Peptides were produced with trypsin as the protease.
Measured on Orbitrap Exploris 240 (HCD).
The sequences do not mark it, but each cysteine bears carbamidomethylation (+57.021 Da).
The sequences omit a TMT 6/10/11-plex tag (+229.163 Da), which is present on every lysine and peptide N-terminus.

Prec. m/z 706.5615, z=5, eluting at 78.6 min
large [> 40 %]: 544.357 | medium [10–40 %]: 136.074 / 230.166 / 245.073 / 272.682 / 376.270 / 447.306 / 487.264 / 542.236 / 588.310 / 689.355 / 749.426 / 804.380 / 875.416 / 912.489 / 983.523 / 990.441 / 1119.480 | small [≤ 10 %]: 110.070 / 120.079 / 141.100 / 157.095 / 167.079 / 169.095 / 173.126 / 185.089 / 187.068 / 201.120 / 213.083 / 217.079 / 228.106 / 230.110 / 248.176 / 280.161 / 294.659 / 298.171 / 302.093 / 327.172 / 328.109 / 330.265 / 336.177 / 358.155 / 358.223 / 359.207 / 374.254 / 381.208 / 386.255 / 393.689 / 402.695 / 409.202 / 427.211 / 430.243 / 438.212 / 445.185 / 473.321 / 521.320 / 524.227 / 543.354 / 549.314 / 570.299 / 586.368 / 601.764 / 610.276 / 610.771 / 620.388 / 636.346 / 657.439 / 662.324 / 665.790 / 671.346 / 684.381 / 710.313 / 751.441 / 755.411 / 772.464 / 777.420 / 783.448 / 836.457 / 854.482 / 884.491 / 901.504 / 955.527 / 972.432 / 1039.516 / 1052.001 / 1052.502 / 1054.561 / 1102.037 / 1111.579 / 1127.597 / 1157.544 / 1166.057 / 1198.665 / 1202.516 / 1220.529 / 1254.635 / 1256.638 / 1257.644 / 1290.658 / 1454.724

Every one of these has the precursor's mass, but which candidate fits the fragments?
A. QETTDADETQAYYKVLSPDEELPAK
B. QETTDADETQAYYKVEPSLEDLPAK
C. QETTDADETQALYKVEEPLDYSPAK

Candidate B.

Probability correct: 99%
Annotation:
136.074  imm(Y)
141.100  int(PA-CO)
157.095  int(PS-CO)
167.079  int(PS-H2O)
169.095  int(PA)
173.126  int(SL-CO)
185.089  int(PS)
187.068  int(DA)
201.120  int(SL)
217.079  int(TD)
230.110  int(TQ)
230.166  whole tag
245.073  int(DE)
272.682  y3²⁺
280.161  int(PSL-H2O)
298.171  int(PSL)
302.093  int(DAD)
358.155  int(LED)
358.223  b1
376.270  y1
427.211  int(EPSL)
445.185  int(SLED)
447.306  y2
487.264  b2
521.320  int(YK)
542.236  int(PSLED)
544.357  y3
570.299  b3-H2O
586.368  int(KVE)
588.310  b3
620.388  int(YKV)
657.439  y4
671.346  b4-H2O
684.381  int(YYK)
689.355  b4
749.426  int(YKVE)
755.411  int(AYYK)
772.464  y5
783.448  int(YYKV)
804.380  b5
875.416  b6
901.504  y6
972.432  b7-H2O
990.441  b7
1052.001  b14²⁺
1052.502  b14²⁺ iso1
1119.480  b8
1157.544  b16-NH3²⁺
1166.057  b16²⁺
1198.665  y9
1202.516  b9-H2O
1220.529  b9